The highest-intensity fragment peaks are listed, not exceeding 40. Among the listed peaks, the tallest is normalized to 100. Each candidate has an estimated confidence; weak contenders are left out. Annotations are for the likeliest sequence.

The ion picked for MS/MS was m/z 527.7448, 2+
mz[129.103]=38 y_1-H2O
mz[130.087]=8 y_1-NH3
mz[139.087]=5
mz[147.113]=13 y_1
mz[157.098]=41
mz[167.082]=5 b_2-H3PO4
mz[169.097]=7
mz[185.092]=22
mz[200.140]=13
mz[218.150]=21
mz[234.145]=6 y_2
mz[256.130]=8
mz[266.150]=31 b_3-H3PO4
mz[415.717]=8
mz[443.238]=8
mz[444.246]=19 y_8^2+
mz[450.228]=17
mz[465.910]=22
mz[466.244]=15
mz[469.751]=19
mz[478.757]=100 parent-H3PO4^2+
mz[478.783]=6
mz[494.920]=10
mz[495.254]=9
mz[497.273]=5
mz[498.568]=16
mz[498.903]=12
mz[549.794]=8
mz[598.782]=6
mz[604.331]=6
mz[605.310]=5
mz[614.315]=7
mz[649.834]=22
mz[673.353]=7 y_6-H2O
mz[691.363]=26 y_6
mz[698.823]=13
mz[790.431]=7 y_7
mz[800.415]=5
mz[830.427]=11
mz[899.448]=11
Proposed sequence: S(ph)PVEEAKSK [0.99]
Elemental formula: C41H72N11O19P; Precursor mass error: +0.7 ppm; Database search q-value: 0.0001; Organism: Homo sapiens

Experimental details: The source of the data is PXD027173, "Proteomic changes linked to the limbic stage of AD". The sample is from Homo sapiens. Proteins were proteolysed with trypsin. These are HCD spectra acquired on Q Exactive HF.